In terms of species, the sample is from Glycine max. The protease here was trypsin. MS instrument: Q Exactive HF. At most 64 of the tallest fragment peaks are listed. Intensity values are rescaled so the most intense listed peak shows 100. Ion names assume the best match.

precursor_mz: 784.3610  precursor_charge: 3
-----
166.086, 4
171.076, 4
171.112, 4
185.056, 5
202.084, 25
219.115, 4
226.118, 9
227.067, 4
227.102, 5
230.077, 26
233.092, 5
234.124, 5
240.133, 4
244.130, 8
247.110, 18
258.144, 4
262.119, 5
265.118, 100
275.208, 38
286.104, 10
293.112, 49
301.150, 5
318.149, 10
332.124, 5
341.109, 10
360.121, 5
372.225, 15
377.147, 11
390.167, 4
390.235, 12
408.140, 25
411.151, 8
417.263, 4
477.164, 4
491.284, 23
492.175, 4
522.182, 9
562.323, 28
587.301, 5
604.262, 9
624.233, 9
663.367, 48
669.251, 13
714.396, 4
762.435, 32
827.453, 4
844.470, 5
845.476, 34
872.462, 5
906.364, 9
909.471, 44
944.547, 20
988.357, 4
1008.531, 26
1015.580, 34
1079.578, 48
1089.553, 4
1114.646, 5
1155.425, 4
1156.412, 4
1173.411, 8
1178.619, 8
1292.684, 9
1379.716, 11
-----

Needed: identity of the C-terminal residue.
K = lysine.

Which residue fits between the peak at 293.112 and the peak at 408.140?
The spacing comes out at 115.028. That corresponds to aspartate (D), residue mass 115.027.

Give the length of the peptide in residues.
A total of 21 residues.

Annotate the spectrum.
275.208 (y2), 390.235 (y3), 491.284 (y4), 562.323 (y5), 663.367 (y6), 762.435 (y7), 909.471 (y8), 1008.531 (y9), 1079.578 (y10), 1292.684 (y12), 1379.716 (y13), 293.112 (b2), 408.140 (b3), 522.182 (b4), 669.251 (b5), 372.225 (y3-H2O), 845.476 (y8-CH4SO), 1015.580 (y10-CH4SO), 1114.646 (y11-CH4SO), 1155.425 (b10-H2O), 1156.412 (b10-NH3), 265.118 (a2), 171.112 (VA internal), 202.084 (SN internal), 219.115 (VM[Oxidation]-CO internal), 230.077 (DN internal), 234.124 (NF-CO internal), 244.130 (DK internal), 247.110 (VM[Oxidation] internal), 262.119 (NF internal), 301.150 (SNV internal), 318.149 (AVM[Oxidation] internal), 377.147 (DNF internal), 492.175 (DNFD internal)

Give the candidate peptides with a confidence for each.
YEDNFDSTSNVAVM[Oxidation]VTATDKK [very high]